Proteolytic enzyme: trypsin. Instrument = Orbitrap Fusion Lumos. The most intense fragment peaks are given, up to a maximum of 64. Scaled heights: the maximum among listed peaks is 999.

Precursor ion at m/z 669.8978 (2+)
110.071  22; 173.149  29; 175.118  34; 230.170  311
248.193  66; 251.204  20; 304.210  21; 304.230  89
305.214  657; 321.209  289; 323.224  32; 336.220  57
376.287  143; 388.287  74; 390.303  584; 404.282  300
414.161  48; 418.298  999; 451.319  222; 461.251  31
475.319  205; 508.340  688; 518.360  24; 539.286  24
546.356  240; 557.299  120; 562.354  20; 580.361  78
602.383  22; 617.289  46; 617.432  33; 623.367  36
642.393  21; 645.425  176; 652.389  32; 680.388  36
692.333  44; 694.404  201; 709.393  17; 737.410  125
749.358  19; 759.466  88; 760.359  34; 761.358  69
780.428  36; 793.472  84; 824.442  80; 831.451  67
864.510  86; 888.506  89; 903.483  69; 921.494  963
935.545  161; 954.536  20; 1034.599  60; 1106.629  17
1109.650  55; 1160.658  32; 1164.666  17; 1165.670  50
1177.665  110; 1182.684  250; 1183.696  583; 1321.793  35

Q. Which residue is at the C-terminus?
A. Lysine, K.

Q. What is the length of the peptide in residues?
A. A total of 8 residues.

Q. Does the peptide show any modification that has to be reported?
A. Yes, the peptide bears a TMTpro tag on the N-terminus and a TMTpro tag on K8.

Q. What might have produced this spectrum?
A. {"[+304.2071]-IPSGGDGK[+304.2071]": "near certain, 99%"}

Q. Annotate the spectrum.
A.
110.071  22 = n/a; 173.149  29 = n/a; 175.118  34 = n/a; 230.170  311 = n/a
248.193  66 = n/a; 251.204  20 = n/a; 304.210  21 = n/a; 304.230  89 = n/a
305.214  657 = cleaved tag; 321.209  289 = n/a; 323.224  32 = n/a; 336.220  57 = n/a
376.287  143 = n/a; 388.287  74 = n/a; 390.303  584 = a1; 404.282  300 = n/a
414.161  48 = internal PSGGD; 418.298  999 = b1; 451.319  222 = y1; 461.251  31 = y7(2+)
475.319  205 = n/a; 508.340  688 = y2; 518.360  24 = n/a; 539.286  24 = n/a
546.356  240 = n/a; 557.299  120 = n/a; 562.354  20 = n/a; 580.361  78 = n/a
602.383  22 = b3; 617.289  46 = n/a; 617.432  33 = n/a; 623.367  36 = y3
642.393  21 = n/a; 645.425  176 = n/a; 652.389  32 = n/a; 680.388  36 = y4
692.333  44 = n/a; 694.404  201 = n/a; 709.393  17 = n/a; 737.410  125 = y5
749.358  19 = n/a; 759.466  88 = n/a; 760.359  34 = n/a; 761.358  69 = n/a
780.428  36 = n/a; 793.472  84 = n/a; 824.442  80 = y6; 831.451  67 = b6
864.510  86 = n/a; 888.506  89 = n/a; 903.483  69 = y7-H2O; 921.494  963 = y7
935.545  161 = n/a; 954.536  20 = n/a; 1034.599  60 = n/a; 1106.629  17 = n/a
1109.650  55 = n/a; 1160.658  32 = n/a; 1164.666  17 = n/a; 1165.670  50 = n/a
1177.665  110 = n/a; 1182.684  250 = n/a; 1183.696  583 = n/a; 1321.793  35 = n/a

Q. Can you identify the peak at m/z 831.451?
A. The identity of the m/z 831.451 peak is b6: the first 6 residues (IPSGGD), charge 1+.

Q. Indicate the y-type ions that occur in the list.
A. y1, y2, y3, y4, y5, y6 and y7.

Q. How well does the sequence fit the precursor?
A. Error in ppm: +0.8 (calculated m/z 669.8973).